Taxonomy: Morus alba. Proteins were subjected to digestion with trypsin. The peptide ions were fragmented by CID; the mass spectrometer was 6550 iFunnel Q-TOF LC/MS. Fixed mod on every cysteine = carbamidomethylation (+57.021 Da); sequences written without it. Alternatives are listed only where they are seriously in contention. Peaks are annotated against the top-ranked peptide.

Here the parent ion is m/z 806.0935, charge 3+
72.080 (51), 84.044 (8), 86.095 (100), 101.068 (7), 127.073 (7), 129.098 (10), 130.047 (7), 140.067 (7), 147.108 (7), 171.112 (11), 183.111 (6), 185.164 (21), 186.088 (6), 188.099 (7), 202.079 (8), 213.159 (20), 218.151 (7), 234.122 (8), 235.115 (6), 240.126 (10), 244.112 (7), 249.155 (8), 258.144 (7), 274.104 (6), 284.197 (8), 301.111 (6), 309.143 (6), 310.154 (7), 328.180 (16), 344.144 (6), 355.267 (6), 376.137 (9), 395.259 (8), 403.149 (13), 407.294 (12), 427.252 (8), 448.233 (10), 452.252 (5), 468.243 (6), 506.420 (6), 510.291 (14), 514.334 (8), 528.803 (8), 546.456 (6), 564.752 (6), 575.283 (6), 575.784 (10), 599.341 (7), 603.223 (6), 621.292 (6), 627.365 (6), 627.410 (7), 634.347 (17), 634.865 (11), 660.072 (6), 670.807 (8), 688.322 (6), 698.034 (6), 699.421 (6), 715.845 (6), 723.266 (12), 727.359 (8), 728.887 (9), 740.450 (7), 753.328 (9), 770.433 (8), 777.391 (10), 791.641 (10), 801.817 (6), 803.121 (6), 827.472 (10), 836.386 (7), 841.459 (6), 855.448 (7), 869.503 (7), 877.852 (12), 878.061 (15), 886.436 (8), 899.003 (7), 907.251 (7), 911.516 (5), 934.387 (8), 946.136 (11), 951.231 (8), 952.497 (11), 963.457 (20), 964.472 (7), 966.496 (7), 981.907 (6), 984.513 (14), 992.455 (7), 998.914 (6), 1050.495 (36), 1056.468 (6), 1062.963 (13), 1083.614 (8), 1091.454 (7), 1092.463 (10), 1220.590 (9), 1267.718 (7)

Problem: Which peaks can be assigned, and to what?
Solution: 218.151 y2, 448.233 y4, 777.391 y7, 963.457 y9, 1050.495 y10, 575.283 y11++, 1220.590 y12, 213.159 b2, 328.180 b3, 427.252 b4, 627.365 b6, 740.450 b7, 984.513 b9, 1267.718 b12, 886.436 y17-H2O++, 966.496 b9-H2O, 185.164 a2, 258.144 internal-AVS, 284.197 internal-VIA, 344.144 internal-DEV, 72.080 immonium V, 84.044 immonium E-H2O, 86.095 immonium L/I

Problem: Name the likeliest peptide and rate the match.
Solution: VLDVSLLDEVIAVSGEESIETAK (0.99)

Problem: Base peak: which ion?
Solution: The m/z 86.095 peak is immonium L/I, meaning the immonium ion of leucine or isoleucine.

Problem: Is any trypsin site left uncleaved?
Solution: Zero.